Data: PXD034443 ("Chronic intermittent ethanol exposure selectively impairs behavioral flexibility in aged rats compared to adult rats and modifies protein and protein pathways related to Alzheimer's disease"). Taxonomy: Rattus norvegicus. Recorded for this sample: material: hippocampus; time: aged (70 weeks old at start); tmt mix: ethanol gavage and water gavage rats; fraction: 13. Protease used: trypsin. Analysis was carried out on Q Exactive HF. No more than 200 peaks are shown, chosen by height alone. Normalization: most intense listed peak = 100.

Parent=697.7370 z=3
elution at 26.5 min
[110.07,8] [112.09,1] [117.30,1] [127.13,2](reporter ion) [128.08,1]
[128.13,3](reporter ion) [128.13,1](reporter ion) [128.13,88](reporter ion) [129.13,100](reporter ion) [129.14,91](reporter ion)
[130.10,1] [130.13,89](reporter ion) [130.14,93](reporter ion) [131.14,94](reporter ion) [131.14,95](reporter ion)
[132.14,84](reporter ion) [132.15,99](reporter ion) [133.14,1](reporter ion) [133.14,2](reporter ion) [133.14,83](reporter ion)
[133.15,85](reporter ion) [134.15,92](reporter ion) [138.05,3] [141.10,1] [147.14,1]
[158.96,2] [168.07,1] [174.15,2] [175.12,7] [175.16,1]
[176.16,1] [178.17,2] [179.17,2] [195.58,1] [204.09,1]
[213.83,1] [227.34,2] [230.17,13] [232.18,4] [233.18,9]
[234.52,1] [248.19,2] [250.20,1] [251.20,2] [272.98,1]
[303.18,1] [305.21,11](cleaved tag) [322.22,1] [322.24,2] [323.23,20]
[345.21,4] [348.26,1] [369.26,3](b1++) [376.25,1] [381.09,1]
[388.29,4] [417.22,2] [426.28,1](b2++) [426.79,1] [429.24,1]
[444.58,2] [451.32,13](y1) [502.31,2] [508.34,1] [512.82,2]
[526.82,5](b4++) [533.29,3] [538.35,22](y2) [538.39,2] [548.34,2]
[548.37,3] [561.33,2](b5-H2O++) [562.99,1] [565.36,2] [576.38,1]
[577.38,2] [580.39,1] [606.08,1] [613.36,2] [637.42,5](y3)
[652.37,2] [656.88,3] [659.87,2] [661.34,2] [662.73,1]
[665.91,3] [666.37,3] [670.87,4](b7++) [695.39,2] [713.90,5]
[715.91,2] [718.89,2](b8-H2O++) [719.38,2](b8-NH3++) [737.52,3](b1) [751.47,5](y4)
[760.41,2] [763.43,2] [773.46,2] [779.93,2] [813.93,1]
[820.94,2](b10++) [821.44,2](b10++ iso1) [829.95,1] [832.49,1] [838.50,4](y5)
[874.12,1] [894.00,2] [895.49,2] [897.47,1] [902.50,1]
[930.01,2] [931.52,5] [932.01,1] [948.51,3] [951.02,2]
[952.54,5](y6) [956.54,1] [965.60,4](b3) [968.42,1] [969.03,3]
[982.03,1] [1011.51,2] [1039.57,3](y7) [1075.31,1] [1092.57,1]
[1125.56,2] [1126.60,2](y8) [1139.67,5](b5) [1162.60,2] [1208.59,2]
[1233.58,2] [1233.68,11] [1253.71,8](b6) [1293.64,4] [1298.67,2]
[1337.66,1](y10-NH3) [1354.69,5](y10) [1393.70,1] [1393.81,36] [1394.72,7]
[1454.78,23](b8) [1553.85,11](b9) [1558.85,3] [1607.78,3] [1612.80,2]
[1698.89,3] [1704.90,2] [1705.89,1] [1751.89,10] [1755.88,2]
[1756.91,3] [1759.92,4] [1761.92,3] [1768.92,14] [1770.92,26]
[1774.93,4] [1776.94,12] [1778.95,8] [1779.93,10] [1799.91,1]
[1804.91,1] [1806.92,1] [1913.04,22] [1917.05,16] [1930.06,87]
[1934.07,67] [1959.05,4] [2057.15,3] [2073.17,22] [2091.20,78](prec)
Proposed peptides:
1. [TMTpro]-K[TMTpro]NNSSNSNVSK[TMTpro] (confidence 99%)
Elemental formula: C69[13C]21H154N20[15N]6O29 | Error: -0.5 ppm | Backbone bonds with an ion: 10 of 10 | Protein's organism: Rattus norvegicus | Measured neutral mass: 2090.189 Da | Stretches of unproven order: none